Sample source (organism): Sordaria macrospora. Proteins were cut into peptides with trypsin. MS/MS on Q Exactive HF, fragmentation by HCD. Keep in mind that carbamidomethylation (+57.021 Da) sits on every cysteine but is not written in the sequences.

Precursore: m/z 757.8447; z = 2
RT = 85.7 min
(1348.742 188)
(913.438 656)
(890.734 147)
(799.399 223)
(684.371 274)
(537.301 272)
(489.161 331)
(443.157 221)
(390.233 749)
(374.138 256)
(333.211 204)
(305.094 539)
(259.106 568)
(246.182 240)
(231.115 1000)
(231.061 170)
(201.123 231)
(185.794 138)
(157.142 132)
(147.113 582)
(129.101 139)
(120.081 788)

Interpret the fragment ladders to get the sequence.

Precursor record: m/z 757.8447 | charge 2+ | neutral mass 1513.675 Da.

y series, C-terminal residue first, counted from water plus a proton (19.018):
y1 147.113: +128.095 = K
y2 246.182: +99.069 = V
y3 333.211: +87.029 = S
y4 390.233: +57.022 = G
y5 537.301: +147.068 = F
y6 684.371: +147.070 = F
y7 799.399: +115.028 = D
y8 913.438: +114.039 = N
The gap from the last y ion to the whole peptide (MH+) is 601.24, which corresponds to a gap of unknown composition

Reading the b ions from the N-terminus, with a proton (1.007) as the start:
b2 259.106: +258.099 = a mass that would fit E + E
b3 374.138: +115.032 = D
b4 489.161: +115.023 = D

b 489.161 plus y 913.438 differs from the neutral mass plus two protons by 113.09 = L/I

That gives [gap 258.099]DDLNDFFGSVK; these steps do not settle the rest. L is written for L/I.

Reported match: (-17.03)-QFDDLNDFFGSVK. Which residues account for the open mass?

(-17.03)-QF weighs 258.100, for the gap of 258.099.
Its calculated mass is 1513.673 Da, and the precursor gives 1513.675.

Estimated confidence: 99%
Marked peaks:
ion	m/z
a2	231.115
imm F	120.081
y4	390.233
y8	913.438
y1	147.113
b2	259.106
b4	489.161
y6	684.371
y5	537.301
b3	374.138
y2	246.182
y7	799.399
y3	333.211
int. DD	231.061
y1-18	129.101